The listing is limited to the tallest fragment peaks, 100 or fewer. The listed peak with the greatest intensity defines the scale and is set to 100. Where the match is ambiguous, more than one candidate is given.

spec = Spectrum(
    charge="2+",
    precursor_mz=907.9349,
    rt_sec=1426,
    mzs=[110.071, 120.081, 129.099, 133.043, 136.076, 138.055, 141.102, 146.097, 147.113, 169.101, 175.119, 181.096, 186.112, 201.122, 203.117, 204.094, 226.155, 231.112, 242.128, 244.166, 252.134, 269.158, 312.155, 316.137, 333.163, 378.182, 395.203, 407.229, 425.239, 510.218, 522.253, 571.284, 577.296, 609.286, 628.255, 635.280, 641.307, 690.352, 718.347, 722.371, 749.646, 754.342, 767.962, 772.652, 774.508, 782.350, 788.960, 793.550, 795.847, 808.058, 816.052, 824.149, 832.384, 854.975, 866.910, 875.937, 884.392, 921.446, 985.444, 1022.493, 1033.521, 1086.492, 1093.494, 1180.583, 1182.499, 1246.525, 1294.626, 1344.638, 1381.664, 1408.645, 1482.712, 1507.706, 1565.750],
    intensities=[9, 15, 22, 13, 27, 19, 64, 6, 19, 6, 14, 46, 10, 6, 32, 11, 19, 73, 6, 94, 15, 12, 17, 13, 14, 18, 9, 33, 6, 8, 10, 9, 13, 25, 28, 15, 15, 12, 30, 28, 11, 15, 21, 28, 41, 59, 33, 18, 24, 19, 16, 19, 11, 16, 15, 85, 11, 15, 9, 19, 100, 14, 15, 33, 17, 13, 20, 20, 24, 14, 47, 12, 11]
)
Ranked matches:
#1 [Carbamidomethyl]-KM[Oxidation]TSNFPVDLSDYPK (0.60)
#2 K[Carbamidomethyl]M[Oxidation]TSNFPVDLSDYPK (0.25)
Organism: Homo sapiens
Precursor neutral mass: 1813.855 Da
Ions assigned under the best match:
147.113,y1
244.166,y2
407.229,y3
522.253,y4
609.286,y5
722.371,y6
1033.521,y9
1180.583,y10
1294.626,y11
1381.664,y12
1482.712,y13
333.163,b2
635.280,b5
782.350,b6
1093.494,b9
1408.645,b12
226.155,y2-H2O
1565.750,y14-CH4SO
269.158,b2-CH4SO
316.137,b2-NH3
571.284,b5-CH4SO
718.347,b6-CH4SO
1344.638,b12-CH4SO
1507.706,b13-CH4SO
875.937,precursor-CH4SO 2+
312.155,int(PVD)
425.239,int(PVDL)
120.081,Imm-F
136.076,Imm-Y

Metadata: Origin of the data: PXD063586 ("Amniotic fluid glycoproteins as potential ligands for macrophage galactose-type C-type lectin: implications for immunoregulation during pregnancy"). The sample analysed here came from Homo sapiens. The sample: material: amniotic fluid. The enzyme used for digestion was trypsin. The spectra were recorded on Orbitrap Exploris 480.